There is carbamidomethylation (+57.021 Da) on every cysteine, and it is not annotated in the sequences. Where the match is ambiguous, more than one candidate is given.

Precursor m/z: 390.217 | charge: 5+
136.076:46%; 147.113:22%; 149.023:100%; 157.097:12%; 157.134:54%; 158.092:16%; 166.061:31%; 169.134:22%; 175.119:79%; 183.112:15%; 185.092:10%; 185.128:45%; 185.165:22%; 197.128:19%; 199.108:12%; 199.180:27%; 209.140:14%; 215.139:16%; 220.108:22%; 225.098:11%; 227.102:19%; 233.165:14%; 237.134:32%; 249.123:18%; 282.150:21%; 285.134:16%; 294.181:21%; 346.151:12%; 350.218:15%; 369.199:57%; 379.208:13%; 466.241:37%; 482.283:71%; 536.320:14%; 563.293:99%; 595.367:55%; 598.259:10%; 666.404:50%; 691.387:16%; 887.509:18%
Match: IIVHPEFHSPVKPSGFR - strong, 90%
Mods: none
Calculated mass: 1946.0527 Da
Matched intensity: 29%
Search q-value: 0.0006
Order taken from the database: I1-S9, P10-V11, G15-F16
Identified fragments: 175.119: y1, 379.208: y3, 466.241: y4, 563.293: y5, 282.150: y5^2, 691.387: y6, 887.509: y8, 158.092: y1-17, 199.180: a2, 350.218: internal-IVH, 598.259: internal-PEFHS

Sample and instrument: The enzyme used for digestion was trypsin. The method of fragmentation was HCD.